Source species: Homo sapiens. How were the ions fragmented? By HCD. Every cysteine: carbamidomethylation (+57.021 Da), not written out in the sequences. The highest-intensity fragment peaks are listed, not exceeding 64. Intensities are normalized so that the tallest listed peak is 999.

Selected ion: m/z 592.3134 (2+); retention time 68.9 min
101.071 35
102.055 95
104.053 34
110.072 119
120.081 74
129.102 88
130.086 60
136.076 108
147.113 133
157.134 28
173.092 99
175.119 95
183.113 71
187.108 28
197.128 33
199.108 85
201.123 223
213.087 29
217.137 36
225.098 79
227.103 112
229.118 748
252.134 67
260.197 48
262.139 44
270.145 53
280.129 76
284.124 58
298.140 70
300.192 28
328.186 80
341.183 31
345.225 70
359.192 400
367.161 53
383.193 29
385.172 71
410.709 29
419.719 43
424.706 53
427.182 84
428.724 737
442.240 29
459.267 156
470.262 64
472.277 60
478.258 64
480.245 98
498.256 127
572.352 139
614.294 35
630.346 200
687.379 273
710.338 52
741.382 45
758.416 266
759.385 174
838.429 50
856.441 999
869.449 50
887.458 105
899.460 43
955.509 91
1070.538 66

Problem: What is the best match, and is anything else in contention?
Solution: LDVPEGTLPDK
Confidence in the match: 0.99

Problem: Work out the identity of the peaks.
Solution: 147.113 is y1, 262.139 is y2, 359.192 is y3, 472.277 is y4, 630.346 is y6, 759.385 is y7, 856.441 is y8, 428.724 is y8 2+, 955.509 is y9, 478.258 is y9 2+, 1070.538 is y10, 229.118 is b2, 328.186 is b3, 129.102 is y1-H2O, 130.086 is y1-NH3, 341.183 is y3-H2O, 741.382 is y7-H2O, 838.429 is y8-H2O, 419.719 is y8-H2O 2+, 201.123 is a2, 300.192 is a3, 197.128 is VP internal, 199.108 is PE-CO internal, 213.087 is PD internal, 227.103 is PE internal, 284.124 is PEG internal, 383.193 is VPEG internal, 385.172 is PEGT internal, 498.256 is PEGTL internal, 102.055 is imm(E)